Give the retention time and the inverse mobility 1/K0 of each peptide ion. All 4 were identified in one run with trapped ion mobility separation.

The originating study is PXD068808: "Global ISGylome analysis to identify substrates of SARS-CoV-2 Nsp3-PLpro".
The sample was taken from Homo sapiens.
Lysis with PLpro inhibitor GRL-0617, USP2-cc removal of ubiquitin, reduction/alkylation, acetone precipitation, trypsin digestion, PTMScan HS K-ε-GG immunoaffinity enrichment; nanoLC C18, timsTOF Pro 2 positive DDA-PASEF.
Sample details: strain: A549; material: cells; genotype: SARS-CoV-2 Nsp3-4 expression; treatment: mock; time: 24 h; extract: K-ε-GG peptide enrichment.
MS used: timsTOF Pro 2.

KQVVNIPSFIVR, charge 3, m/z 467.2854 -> 1/K0 0.747, RT 38.4 min
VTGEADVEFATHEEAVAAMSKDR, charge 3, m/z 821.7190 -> 1/K0 1.019, RT 33.6 min
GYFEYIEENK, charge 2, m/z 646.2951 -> 1/K0 0.914, RT 35.3 min
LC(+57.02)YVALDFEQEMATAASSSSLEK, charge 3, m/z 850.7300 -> 1/K0 1.023, RT 48.9 min